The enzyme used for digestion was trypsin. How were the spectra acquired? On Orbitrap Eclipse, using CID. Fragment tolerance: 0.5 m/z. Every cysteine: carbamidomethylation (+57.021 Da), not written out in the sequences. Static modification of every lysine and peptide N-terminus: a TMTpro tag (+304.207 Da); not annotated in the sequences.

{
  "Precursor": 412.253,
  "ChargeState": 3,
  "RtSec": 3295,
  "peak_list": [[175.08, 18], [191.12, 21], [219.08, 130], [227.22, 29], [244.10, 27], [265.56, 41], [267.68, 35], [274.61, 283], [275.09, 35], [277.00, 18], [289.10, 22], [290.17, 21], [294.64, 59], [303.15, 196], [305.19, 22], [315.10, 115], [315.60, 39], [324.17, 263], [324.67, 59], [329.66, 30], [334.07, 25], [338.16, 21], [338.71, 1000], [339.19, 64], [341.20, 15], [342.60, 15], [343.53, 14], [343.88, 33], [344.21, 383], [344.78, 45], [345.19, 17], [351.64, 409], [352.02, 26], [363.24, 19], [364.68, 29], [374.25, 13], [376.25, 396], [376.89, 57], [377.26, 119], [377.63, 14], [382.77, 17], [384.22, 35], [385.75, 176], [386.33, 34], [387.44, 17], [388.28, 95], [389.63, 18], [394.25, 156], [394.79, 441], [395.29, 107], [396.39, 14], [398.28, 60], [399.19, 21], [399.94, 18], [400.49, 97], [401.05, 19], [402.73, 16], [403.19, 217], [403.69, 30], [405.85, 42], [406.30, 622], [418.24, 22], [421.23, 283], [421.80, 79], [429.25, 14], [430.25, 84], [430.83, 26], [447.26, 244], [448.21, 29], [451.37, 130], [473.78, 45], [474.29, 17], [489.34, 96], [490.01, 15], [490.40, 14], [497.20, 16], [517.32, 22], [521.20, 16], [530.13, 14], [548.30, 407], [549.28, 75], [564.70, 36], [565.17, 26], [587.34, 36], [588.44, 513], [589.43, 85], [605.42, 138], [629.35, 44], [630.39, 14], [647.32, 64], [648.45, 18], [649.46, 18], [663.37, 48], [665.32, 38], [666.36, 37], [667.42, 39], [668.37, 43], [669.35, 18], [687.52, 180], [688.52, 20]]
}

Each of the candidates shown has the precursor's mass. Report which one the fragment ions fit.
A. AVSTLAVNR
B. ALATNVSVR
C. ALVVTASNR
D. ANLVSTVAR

Option C. How many b and y ions match? 6 for A, 6 for B, 12 for C and 5 for D.

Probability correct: 99%
Explained peaks: 289.10 -> y2 | 447.26 -> y4 | 548.30 -> y5 | 274.61 -> y5++ | 647.32 -> y6 | 324.17 -> y6++ | 489.34 -> b2 | 588.44 -> b3 | 687.52 -> b4 | 344.21 -> b4++ | 394.79 -> b5++ | 385.75 -> b5-H2O++ | 376.25 -> y3 or b1 | 421.23 -> y8-H2O++ or b6-H2O++ | 406.30 -> precursor-H2O+++ | 448.21 -> y4 M+1 | 549.28 -> y5 M+1 | 589.43 -> b3 M+1 | 648.45 -> y6 M+1 | 688.52 -> b4 M+1